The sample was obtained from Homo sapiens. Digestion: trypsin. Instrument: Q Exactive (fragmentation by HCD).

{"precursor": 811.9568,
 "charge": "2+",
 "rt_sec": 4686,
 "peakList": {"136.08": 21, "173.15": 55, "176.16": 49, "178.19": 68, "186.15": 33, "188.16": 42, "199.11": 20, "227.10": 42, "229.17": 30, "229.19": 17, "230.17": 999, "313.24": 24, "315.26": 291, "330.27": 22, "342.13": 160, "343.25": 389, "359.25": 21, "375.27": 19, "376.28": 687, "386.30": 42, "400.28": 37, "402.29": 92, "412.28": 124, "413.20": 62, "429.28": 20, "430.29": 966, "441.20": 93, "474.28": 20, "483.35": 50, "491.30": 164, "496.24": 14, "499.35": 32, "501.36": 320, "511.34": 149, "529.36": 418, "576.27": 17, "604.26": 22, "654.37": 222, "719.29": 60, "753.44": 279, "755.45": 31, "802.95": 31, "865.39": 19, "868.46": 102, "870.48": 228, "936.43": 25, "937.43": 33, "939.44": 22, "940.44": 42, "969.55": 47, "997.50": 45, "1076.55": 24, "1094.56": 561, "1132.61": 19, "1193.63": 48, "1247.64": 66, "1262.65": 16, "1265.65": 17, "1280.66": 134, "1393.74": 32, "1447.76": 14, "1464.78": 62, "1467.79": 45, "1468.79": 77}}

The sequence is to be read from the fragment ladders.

For precursor m/z 811.9568 and charge 2+: neutral mass 1621.899 Da.

The y-ion series, read from the C-terminus, with a start of 19.018 (water plus a proton):
y1 376.28: +357.26 = K(+229.16)
y2 491.30: +115.02 = D
y3 654.37: +163.07 = Y
y4 753.44: +99.07 = V
y5 868.46: +115.02 = D
y6 997.50: +129.04 = E
y7 1094.56: +97.06 = P
y8 1193.63: +99.07 = V
y9 1280.66: +87.03 = S
From the final y ion to the full peptide (MH+): 342.25 = L/I with the terminal +229.16

b ladder from the N-terminus, baseline proton = 1.007:
b1 343.25: +342.24 = L/I with the terminal +229.16
b2 430.29: +87.04 = S
b3 529.36: +99.07 = V
b5 755.45: +226.09 = a gap that may be E + P (this step gives no order)
b6 870.48: +115.03 = D
b7 969.55: +99.07 = V
b8 1132.61: +163.06 = Y
b9 1247.64: +115.03 = D
Spacing between the final b ion and MH+ minus water: 357.26 = K(+229.16)

This spectrum was matched to (+229.16)-ISVPEDVYDK(+229.16), which has a computed mass of 1621.897 Da. The steps do not tell L from I, so the letters chosen there are not shown by the ladders.

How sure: almost certain
Identified fragments:
136.08,imm. Y
199.11,PE-CO internal
227.10,PE internal
230.17,cleaved tag
315.26,a1
342.13,PED internal
343.25,b1
359.25,y1-NH3
376.28,y1
402.29,a2
412.28,b2-H2O
413.20,SVPE internal
430.29,b2
441.20,VPED internal
474.28,y2-NH3
491.30,y2
501.36,a3
511.34,b3-H2O
529.36,b3
604.26,PEDVY internal
654.37,y3
719.29,PEDVYD internal
753.44,y4
755.45,b5
802.95,precursor-H2O^2+
868.46,y5
870.48,b6
969.55,b7
997.50,y6
1076.55,y7-H2O
1094.56,y7
1132.61,b8
1193.63,y8
1247.64,b9
1262.65,y9-H2O
1280.66,y9